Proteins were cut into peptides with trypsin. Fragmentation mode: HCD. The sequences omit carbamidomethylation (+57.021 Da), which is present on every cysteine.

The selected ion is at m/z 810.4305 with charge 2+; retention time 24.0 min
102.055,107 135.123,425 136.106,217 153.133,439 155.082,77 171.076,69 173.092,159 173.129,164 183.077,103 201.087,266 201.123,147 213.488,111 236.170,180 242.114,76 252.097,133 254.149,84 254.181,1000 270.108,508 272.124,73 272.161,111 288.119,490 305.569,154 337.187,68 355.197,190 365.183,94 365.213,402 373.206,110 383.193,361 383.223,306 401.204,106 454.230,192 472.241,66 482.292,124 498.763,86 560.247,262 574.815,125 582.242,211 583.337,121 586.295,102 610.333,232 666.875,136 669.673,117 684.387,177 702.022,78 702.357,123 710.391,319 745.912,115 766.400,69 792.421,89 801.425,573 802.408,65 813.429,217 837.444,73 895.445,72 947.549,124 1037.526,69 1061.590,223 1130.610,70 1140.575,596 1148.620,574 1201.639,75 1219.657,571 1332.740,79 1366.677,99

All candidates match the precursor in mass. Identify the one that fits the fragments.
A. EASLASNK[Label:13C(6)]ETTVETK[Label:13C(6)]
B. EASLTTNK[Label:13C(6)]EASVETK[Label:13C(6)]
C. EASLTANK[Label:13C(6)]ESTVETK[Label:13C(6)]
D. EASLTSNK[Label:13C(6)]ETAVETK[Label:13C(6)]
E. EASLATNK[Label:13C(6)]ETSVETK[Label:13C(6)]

Candidate A. b and y ions with a match: 23 for A, 14 for B, 16 for C, 15 for D and 17 for E.

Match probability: 99%
Marked peaks: {"a1": 102.055, "y1-H2O": 135.123, "y1-NH3": 136.106, "y1": 153.133, "a2": 173.092, "internal SL-CO": 173.129, "b2-H2O": 183.077, "b2": 201.087, "internal SL": 201.123, "y2-H2O": 236.170, "internal ASL-H2O": 254.149, "y2": 254.181, "b3-H2O": 270.108, "internal ASL": 272.161, "b3": 288.119, "y3-H2O": 365.213, "a4": 373.206, "b4-H2O": 383.193, "y3": 383.223, "b4": 401.204, "b5-H2O": 454.230, "b5": 472.241, "y4": 482.292, "y10^2": 574.815, "y5": 583.337, "y11^2": 610.333, "y12^2": 666.875, "y6": 684.387, "y13^2": 710.391, "y14^2": 745.912, "precursor-H2O^2": 801.425, "y7": 813.429, "y8": 947.549, "b10": 1037.526, "y9": 1061.590, "y10-H2O": 1130.610, "y10": 1148.620, "y11-H2O": 1201.639, "y11": 1219.657, "y12": 1332.740, "b13": 1366.677}